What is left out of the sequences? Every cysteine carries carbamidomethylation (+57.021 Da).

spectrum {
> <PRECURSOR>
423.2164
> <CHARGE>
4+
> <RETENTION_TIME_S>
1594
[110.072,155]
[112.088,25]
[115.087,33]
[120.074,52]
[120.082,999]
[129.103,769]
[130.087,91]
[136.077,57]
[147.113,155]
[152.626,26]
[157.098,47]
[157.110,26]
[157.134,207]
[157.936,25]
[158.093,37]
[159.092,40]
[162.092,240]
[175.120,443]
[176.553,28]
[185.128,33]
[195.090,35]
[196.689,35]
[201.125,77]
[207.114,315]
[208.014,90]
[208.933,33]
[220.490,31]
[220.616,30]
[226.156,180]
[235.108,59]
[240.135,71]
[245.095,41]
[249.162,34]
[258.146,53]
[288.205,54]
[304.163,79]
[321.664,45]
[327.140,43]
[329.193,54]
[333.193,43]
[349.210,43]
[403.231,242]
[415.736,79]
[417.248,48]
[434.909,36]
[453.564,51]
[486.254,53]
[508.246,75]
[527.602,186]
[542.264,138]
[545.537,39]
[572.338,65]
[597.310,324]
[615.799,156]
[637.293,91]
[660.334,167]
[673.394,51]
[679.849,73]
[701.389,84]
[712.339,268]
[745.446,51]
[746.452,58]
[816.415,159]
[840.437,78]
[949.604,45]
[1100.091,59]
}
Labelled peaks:
  175.120 y1
  304.163 y2
  403.231 y3
  597.310 y5
  712.339 y6
  840.437 y7
  542.264 y9^2
  615.799 y10^2
  679.849 y11^2
  453.564 y11^3
  235.108 b2
  157.110 y1-18
  158.093 y1-17
  207.114 a2
  195.090 GH internal
  226.156 PK internal
  240.135 EK-18 internal
  258.146 EK internal
  110.072 immonium H
  112.088 immonium R-17
  120.082 immonium F
Match: FSPKFNEKDGHVER
Match probability: 99%
Modified residues: none; Molecular formula: C75H112N22O23; Calculated monoisotopic mass: 1688.8271 Da; Error: +5.6 ppm; Share of listed intensity explained: 50%; Protein: ADP-ribose pyrophosphatase, mitochondrial (NUDT9, Q9BW91); Organism: Homo sapiens

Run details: The sample originates from Homo sapiens. Fragmentation was carried out by HCD.